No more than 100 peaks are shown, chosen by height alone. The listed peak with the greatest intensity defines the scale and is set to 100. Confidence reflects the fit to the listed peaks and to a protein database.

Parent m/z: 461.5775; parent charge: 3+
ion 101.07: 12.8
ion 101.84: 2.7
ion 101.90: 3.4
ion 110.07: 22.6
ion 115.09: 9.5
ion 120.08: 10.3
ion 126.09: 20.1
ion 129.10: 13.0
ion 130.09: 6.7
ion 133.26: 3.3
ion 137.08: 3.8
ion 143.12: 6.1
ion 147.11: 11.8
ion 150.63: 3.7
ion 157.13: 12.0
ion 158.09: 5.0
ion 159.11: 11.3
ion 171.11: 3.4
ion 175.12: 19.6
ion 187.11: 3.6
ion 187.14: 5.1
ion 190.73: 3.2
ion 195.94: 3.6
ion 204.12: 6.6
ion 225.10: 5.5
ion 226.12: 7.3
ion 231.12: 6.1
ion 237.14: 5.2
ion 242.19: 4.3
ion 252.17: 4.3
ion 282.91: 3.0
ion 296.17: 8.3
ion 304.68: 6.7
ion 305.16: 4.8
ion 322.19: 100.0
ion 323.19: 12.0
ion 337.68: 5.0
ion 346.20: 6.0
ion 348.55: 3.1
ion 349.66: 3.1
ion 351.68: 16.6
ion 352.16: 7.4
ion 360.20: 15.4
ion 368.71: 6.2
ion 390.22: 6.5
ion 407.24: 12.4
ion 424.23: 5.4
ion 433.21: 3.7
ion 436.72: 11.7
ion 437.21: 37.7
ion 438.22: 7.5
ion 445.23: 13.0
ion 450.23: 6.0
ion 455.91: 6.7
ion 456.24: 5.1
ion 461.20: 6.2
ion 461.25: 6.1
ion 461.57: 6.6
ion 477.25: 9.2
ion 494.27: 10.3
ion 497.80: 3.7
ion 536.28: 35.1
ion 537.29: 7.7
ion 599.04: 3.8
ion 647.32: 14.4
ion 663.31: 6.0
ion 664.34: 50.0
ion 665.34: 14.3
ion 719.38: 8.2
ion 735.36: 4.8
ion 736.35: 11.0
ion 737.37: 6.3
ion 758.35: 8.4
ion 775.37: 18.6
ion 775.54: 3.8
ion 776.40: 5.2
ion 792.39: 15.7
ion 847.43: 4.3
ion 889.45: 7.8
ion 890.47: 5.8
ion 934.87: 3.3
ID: [Acetyl]-KVHSPQQVDFR
Conf.: high, 99%
Modifications: acetylation on the N-terminus | Formula: C61H95N19O18 | Calculated monoisotopic mass: 1381.7102 Da | Precursor error: +0.3 ppm | Matched intensity: 69% | Taxon: Homo sapiens
Fragment annotation:
y1: 175.12
y2: 322.19
y3: 437.21
y4: 536.28
y5: 664.34
y6: 792.39
y7: 889.45
y7²⁺: 445.23
b1: 171.11
b3: 407.24
b3²⁺: 204.12
b4: 494.27
b5²⁺: 296.17
b6: 719.38
b6²⁺: 360.20
b7: 847.43
b7²⁺: 424.23
y1-NH3: 158.09
y2-NH3: 305.16
y5-NH3: 647.32
y6-NH3: 775.37
y7-NH3²⁺: 436.72
b2-H2O: 252.17
b3-NH3: 390.22
b4-NH3: 477.25
b6-NH3²⁺: 351.68
a1: 143.12
a2: 242.19
precursor³⁺: 461.57
int. HS: 225.10
int. PQ: 226.12
int. VH: 237.14
Imm-Q: 101.07
Imm-H: 110.07
Imm-F: 120.08
y2 13C: 323.19
y3 13C: 438.22
y4 13C: 537.29
y5 13C: 665.34

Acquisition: Species of origin: Homo sapiens. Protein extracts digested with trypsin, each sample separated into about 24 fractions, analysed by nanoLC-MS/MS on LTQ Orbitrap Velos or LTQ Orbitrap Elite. Proteins were cut into peptides with trypsin. The method of fragmentation was HCD.